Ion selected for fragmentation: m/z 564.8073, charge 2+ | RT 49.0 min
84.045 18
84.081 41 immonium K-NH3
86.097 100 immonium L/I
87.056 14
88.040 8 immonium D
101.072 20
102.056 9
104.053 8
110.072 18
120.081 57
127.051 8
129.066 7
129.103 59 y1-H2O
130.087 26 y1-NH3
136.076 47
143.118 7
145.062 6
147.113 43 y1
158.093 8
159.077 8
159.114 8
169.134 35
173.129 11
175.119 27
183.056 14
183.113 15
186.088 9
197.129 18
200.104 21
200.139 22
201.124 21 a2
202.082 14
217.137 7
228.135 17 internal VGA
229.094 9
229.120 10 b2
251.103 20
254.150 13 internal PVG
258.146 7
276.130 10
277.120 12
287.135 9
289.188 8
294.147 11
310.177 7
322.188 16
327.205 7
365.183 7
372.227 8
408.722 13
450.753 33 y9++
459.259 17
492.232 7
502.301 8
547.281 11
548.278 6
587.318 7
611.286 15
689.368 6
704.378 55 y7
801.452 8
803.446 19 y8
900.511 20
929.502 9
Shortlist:
  IDPVGAC(+71.04)VGVK - long shot, 35%
  something unlisted - likely, 65%
Measured neutral mass: 1127.600 Da

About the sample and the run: The sample comes from Segatella baroniae B14. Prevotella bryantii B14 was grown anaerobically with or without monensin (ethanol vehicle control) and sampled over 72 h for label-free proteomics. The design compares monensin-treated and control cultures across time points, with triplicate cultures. The protease used was trypsin. The measurements used Q Exactive HF as the mass spectrometer and HCD for fragmentation.